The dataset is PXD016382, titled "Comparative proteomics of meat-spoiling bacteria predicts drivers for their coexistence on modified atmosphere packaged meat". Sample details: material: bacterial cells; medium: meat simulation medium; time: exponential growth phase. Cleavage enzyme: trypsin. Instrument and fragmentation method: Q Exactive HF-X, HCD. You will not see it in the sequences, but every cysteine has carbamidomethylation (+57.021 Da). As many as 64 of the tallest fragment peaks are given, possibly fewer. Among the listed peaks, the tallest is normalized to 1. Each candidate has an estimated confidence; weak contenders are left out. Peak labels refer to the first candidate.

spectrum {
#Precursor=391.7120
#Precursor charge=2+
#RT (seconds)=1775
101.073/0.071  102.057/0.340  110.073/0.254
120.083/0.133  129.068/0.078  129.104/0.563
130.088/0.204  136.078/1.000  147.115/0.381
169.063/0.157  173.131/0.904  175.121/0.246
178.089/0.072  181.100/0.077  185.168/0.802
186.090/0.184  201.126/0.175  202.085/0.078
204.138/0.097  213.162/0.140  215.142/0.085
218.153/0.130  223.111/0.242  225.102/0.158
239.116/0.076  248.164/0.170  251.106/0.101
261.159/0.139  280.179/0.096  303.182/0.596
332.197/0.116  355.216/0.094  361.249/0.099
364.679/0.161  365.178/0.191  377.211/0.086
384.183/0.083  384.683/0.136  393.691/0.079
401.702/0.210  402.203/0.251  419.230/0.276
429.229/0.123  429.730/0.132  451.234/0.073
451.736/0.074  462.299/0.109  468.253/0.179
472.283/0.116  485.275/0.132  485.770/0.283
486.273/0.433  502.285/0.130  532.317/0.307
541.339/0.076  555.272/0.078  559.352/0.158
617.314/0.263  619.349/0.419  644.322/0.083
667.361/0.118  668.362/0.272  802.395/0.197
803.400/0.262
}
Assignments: y1-18 = 129.104; y1-17 = 130.088; immonium Y = 136.078; y1 = 147.115; int(AGG) = 186.090; y2 = 204.138; a2 = 223.111; b2 = 251.106; y3 = 261.159; y4 = 332.197; y5-17 = 402.203; y5 = 419.230; y6 = 532.317; y7 = 619.349
Candidate: YSLSAGGK
Confidence: almost certain, 99%
Modifications: none
Chemical formula: C34H55N9O12
Calculated mass: 781.3970 Da
Error: +15.9 ppm
Share of listed intensity explained: 32%
Observed mass: 781.409 Da
Residues the ladder does not order: none